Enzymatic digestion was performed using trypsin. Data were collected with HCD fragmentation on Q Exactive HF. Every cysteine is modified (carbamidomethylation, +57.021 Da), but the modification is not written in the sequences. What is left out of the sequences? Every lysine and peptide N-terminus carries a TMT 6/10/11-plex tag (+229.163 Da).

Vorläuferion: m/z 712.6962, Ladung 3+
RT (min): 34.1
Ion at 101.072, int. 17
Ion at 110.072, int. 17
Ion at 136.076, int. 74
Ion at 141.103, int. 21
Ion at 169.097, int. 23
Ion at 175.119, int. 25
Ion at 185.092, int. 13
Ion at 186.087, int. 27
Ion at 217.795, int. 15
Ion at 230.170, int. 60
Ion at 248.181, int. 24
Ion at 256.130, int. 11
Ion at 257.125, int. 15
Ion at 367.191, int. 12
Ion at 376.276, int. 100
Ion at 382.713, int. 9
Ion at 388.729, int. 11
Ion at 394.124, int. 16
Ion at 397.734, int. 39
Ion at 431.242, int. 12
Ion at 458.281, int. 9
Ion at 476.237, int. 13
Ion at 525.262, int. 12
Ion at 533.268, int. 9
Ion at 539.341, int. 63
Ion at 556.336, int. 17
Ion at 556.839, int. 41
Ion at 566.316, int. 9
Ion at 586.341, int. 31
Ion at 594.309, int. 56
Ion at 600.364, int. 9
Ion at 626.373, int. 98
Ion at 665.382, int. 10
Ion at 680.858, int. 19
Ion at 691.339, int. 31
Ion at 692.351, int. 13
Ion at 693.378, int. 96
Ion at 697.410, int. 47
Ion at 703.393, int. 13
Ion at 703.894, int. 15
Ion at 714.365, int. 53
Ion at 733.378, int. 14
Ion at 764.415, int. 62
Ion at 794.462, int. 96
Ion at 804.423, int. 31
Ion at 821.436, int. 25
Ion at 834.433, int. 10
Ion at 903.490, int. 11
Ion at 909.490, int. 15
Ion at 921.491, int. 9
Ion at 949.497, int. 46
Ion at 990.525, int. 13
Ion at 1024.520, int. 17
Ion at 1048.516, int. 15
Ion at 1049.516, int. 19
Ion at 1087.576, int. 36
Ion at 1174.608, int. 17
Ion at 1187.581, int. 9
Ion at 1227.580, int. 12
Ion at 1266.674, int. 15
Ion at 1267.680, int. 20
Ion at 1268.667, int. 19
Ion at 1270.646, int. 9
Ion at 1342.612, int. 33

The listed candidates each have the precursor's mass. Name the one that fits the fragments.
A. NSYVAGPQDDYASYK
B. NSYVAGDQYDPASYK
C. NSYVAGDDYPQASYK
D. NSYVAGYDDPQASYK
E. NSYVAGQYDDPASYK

NSYVAGQYDDPASYK, choice E. Ion matches (b and y): 9 for A, 14 for B, 9 for C, 9 for D and 17 for E.

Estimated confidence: confident, 99%
Matched peaks: Imm-Q (101.072); Imm-Y (136.076); PA-CO internal (141.103); PA internal (169.097); GQ internal (186.087); whole tag (230.170); PAS internal (256.130); AGQ internal (257.125); y1 (376.276); y5-H2O++ (388.729); YDD internal (394.124); y5++ (397.734); b2 (431.242); y2 (539.341); a3 (566.316); b3 (594.309); y3 (626.373); a4 (665.382); b4 (693.378); y4 (697.410); b5 (764.415); y5 (794.462); b6 (821.436); y6 (909.490); b7 (949.497); y7 (1024.520); y8 (1187.581); b9 (1227.580); b10 (1342.612)